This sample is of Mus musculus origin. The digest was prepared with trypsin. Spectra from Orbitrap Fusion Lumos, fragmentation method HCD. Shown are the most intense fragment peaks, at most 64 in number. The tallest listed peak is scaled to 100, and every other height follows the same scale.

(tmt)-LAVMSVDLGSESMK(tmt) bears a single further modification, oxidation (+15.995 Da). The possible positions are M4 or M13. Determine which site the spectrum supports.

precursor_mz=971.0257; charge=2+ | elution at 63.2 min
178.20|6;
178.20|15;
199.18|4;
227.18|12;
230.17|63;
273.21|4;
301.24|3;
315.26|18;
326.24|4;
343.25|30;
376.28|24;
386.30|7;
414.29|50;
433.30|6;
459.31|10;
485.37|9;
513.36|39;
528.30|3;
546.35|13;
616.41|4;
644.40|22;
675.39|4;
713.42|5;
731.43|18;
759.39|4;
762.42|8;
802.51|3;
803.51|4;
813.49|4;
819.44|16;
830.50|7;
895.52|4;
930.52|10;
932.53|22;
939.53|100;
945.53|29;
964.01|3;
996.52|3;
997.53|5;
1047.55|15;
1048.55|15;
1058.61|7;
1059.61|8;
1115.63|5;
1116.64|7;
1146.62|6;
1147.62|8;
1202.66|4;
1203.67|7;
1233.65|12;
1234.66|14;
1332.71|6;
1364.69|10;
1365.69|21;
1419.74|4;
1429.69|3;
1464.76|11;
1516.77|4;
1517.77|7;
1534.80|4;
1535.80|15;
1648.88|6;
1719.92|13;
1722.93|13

The assignment to M13 agrees with b4 at 644.40, b5 at 731.43 and b7 at 945.53, while the assignment to M4 does not. Localized to M13: (tmt)-LAVMSVDLGSESM(ox)K(tmt).

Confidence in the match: 99%
Explained peaks: whole tag = 230.17, b2 = 414.29, b3 = 513.36, b1 = 343.25, b7 = 945.53, y1 = 376.28, y7-CH4SO = 932.53, b4 = 644.40, a1 = 315.26, b5 = 731.43, y6-CH4SO = 819.44, y8-CH4SO iso1 = 1048.55, y8-CH4SO = 1047.55, y10-CH4SO iso1 = 1234.66, y3-CH4SO = 546.35, y10-CH4SO = 1233.65, y11-CH4SO = 1364.69, y2-CH4SO = 459.31, a3 = 485.37, y5-CH4SO = 762.42, b8 iso1 = 1059.61, y9-CH4SO iso1 = 1147.62, b6 = 830.50, b8 = 1058.61, a2 = 386.30, y9-CH4SO = 1146.62, b5-H2O = 713.42, b9 = 1115.63, b10 = 1202.66, y4-CH4SO = 675.39, y13-CH4SO = 1534.80, a4 = 616.41, a6 = 802.51, y7 = 996.52